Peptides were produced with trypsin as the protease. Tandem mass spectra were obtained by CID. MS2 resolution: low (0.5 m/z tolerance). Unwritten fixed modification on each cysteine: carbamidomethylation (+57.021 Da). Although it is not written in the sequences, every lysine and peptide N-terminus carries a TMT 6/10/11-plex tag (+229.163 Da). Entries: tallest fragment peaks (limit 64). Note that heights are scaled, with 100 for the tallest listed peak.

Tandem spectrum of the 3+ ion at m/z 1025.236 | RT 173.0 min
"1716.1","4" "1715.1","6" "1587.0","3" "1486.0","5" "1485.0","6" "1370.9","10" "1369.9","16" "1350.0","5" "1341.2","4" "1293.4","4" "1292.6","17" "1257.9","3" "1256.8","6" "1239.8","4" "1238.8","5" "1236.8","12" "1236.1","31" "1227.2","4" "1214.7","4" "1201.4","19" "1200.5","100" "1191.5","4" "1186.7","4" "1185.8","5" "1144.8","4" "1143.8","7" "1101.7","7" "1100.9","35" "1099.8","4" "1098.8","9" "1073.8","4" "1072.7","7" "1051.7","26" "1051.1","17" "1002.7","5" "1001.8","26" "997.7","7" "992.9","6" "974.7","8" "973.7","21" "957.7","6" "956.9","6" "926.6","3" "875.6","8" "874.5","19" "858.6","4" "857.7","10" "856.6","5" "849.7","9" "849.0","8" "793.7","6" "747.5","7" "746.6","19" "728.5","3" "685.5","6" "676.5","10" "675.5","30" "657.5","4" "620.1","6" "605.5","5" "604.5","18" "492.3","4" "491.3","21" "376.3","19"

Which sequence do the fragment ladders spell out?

Precursor m/z 1025.236, charge 3+, neutral mass 3072.686 Da.

y ions read from the C-terminal end; the starting point is water plus a proton (19.018):
y1 376.3: +357.3 = K(+229.16)
y2 491.3: +115.0 = D
y3 604.5: +113.2 = L/I
y4 675.5: +71.0 = A
y5 746.6: +71.1 = A
y6 874.5: +127.9 = Q
y7 973.7: +99.2 = V
y8 1072.7: +99.0 = V
y9 1143.8: +71.1 = A
Going from the last y ion to the whole peptide (MH+): 1929.9 = a gap, not read here

b-ion ladder, read starting at the N-terminus, from a single proton (1.007):
b(n) 926.6: +925.6 = a gap, not read here
b(n) 997.7: +71.1 = A
b(n) 1098.8: +101.1 = T
b(n) 1185.8: +87.0 = S
b(n) 1256.8: +71.0 = A
b(n) 1369.9: +113.1 = L/I
b(n) 1485.0: +115.1 = D
b(n) 1715.1: +230.1 = tentatively D + D, or E + T, or M + V, order unknown

Joining the ladders at b 1715.1 and y 1143.8: 215.8 = tentatively D + T, or E + S, order unknown

So far the sequence reads [925.6]ATSALD[230.1][215.8]AVVQAALDK, with masses in place of the unread parts. Each L may be isoleucine.

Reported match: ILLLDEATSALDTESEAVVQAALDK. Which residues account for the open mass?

(tmt)-ILLLDE weighs 925.569, for the gap of 925.6.
TE weighs 230.090, for the gap of 230.1.
SE weighs 216.075, for the gap of 215.8.
The peptide's calculated mass is 3072.685 Da.

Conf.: confident
Fragment assignments: 376.3 = y1; 491.3 = y2; 492.3 = y2 13C; 604.5 = y3; 605.5 = y3 13C; 657.5 = y4-H2O; 675.5 = y4; 676.5 = y4 13C; 728.5 = y5-H2O; 746.6 = y5; 747.5 = y5 13C; 793.7 = b13++; 849.0 = b14-H2O++; 856.6 = y6-H2O; 874.5 = y6; 875.6 = y6 13C; 926.6 = b6; 973.7 = y7; 974.7 = y7 13C; 997.7 = b7; 1001.8 = b17++; 1051.1 = b18++; 1072.7 = y8; 1073.8 = y8 13C; 1098.8 = b8; 1099.8 = b8 13C; 1100.9 = b19++; 1143.8 = y9; 1144.8 = y9 13C; 1185.8 = b9; 1186.7 = b9 13C; 1200.5 = b21++; 1236.1 = b22++; 1238.8 = b10-H2O; 1239.8 = b10-H2O 13C; 1256.8 = b10; 1257.9 = b10 13C; 1292.6 = b23++; 1350.0 = b24++; 1369.9 = b11; 1370.9 = b11 13C; 1485.0 = b12; 1486.0 = b12 13C; 1715.1 = b14; 1716.1 = b14 13C